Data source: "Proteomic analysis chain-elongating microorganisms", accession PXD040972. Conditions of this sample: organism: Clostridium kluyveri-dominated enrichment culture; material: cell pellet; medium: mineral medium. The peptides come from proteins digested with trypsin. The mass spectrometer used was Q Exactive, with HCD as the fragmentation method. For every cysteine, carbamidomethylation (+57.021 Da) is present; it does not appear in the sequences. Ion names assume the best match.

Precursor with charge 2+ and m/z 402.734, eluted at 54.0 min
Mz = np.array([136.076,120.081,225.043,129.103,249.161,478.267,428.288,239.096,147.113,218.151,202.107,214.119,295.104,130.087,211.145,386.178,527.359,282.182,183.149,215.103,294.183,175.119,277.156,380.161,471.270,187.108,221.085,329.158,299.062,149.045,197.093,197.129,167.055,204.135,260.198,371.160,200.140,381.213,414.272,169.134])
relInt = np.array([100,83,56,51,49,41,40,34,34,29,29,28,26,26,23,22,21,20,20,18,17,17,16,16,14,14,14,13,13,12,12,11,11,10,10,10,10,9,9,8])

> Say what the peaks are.
immonium F = 120.081; y1-H2O = 129.103; y4 = 478.267; y1 = 147.113; b2 = 214.119; y1-NH3 = 130.087; y2 = 294.183; y2-NH3 = 277.156; b2-NH3 = 197.093; y3 = 381.213

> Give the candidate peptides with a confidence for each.
VNIPSFK
Chance of being right: 0.98

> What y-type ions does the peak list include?
y1, y2, y3 and y4.

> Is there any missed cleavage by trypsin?
None present.